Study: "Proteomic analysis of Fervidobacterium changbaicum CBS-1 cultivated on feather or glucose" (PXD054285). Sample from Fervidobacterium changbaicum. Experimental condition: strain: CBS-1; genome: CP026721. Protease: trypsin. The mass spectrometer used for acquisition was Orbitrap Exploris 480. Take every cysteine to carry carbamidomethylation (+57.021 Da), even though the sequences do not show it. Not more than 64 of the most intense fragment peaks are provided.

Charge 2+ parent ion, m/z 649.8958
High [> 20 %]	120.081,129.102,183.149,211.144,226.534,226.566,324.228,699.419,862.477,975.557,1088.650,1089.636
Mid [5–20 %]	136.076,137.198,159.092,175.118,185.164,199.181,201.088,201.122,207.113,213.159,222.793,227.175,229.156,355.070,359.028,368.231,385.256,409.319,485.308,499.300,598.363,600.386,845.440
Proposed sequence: LPLIYTVNPLR
Certainty: 99%
PTMs: none | Elemental formula: C62H103N15O15 | Calculated monoisotopic mass: 1297.7758 Da | Mass error: +1.0 ppm | Cleavages seen: 8 of 10 | Termini: one end was not made by the enzyme | Stretches of unproven order: L1-P2, P9-L10
Peaks accounted for: imm(Y) 136.076; y1 175.118; a2 183.149; internal-LI-CO 199.181; internal-TV 201.122; b2 211.144; internal-LI 227.175; b3 324.228; y3-NH3 368.231; y3 385.256; y4 499.300; y5 598.363; b5 600.386; y6 699.419; y7-NH3 845.440; y7 862.477; y8 975.557; y9 1088.650